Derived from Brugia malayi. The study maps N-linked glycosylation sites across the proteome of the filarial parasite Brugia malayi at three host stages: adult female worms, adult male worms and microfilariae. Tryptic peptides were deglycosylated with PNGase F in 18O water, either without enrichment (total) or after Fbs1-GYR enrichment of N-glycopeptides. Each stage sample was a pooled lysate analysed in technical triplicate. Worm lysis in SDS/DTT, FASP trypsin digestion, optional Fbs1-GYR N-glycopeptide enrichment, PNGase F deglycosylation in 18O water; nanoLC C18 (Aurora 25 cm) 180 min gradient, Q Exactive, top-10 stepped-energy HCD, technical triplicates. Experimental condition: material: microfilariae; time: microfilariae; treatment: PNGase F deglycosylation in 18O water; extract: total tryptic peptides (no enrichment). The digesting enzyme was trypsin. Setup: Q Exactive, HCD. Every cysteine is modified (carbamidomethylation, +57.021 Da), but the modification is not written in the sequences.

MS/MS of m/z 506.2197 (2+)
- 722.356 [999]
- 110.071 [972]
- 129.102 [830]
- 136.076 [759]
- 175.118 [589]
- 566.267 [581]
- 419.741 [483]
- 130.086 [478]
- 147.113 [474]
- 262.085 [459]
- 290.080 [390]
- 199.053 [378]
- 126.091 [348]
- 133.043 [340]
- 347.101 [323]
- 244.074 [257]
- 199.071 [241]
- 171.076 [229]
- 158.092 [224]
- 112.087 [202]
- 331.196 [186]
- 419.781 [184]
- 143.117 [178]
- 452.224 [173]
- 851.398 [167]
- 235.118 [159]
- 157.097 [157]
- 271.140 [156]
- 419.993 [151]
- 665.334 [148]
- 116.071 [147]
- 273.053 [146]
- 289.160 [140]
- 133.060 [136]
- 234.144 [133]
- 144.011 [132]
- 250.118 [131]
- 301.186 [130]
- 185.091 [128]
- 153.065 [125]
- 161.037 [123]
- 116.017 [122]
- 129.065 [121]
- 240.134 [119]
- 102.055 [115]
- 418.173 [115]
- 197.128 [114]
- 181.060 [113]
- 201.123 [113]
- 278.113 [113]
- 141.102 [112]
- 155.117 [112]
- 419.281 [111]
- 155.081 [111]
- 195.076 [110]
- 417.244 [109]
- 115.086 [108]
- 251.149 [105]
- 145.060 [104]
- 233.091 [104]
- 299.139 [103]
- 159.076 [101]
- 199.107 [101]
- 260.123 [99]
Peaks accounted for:
m/z 102.055: immonium E
m/z 112.087: immonium R-NH3
m/z 133.043: a1+
m/z 136.076: immonium Y
m/z 158.092: y1-NH3+
m/z 175.118: y1+
m/z 262.085: a2+
m/z 271.140: GVN internal
m/z 289.160: y2+
m/z 290.080: b2+
m/z 347.101: b3+
m/z 452.224: y3+
m/z 566.267: y4+
m/z 665.334: y5+
m/z 722.356: y6+
m/z 851.398: y7+
Best match: CEGVNYNR
Confidence: 99%
Competing matches: -
Modifications: only the fixed ones | Elemental formula: C40H62N14O15S | Theoretical neutral mass: 1010.4240 Da | Mass error: +0.9 ppm | Bond coverage: 7 of 7 | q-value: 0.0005 | Source protein: BMA-NOAH-1, isoform a (bma-noah-1, A0A0K0J6N4) | Protein's organism: Brugia malayi | Measured neutral mass: 1010.425 Da | Residues whose order the peaks leave open: none